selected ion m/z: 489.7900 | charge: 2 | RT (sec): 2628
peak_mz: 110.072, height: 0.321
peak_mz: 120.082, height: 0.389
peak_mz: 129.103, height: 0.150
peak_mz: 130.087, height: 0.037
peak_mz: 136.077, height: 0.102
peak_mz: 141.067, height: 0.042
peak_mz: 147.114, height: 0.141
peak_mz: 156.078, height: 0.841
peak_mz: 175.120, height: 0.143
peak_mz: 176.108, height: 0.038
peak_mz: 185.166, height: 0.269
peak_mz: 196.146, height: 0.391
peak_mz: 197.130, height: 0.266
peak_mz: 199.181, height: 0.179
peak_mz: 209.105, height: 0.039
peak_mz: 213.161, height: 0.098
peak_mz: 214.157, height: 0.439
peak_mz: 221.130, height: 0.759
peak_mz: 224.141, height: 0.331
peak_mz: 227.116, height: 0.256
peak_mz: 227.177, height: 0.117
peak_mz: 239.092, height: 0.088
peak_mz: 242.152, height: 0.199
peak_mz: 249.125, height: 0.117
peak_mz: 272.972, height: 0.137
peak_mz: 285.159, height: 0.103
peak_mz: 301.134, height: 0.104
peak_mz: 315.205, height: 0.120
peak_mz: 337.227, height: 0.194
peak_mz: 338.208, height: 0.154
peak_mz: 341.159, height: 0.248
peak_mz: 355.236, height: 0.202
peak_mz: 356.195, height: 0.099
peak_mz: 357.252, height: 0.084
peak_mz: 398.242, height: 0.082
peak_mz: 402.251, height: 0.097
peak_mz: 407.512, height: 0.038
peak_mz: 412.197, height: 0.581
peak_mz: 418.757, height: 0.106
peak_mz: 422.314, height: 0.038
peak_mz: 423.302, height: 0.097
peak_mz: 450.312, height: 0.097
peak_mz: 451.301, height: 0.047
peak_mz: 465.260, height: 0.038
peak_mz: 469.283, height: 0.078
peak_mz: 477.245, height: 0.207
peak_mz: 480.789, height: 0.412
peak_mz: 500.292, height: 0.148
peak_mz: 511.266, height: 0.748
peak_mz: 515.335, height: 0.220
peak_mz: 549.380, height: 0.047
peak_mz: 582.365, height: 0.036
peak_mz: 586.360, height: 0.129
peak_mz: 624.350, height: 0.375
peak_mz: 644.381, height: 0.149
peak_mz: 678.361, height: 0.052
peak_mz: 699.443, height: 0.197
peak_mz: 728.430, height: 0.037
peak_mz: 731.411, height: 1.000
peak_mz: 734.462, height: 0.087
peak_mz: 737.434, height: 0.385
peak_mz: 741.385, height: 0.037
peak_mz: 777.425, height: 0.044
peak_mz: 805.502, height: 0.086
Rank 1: QLLIVANAH
P(correct): 0.45
Close rivals: QLILVANAH (confidence 0.45)
The I/L forms fit the peaks equally well.
Precursor neutral mass: 977.565 Da
Fragment matches, assuming the first:
156.078 → y1 +H
227.116 → y2 +A
341.159 → y3 +N
412.197 → y4 +A
511.266 → y5 +V
624.350 → y6 +I
737.434 → y7 +L
242.152 → b2 +QL
355.236 → b3 +L
209.105 → y2-H2O
224.141 → b2-H2O
337.227 → b3-H2O
338.208 → b3-NH3
450.312 → b4-H2O
549.380 → b5-H2O
734.462 → b7-H2O
805.502 → b8-H2O
214.157 → a2
480.789 → prec-H2O 2+
185.166 → int. IV-CO
199.181 → int. LL-CO
213.161 → int. IV
227.177 → int. LL
285.159 → int. VAN
356.195 → int. VANA
398.242 → int. IVAN
110.072 → H immonium

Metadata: Species of origin: Homo sapiens. Acquired with HCD fragmentation.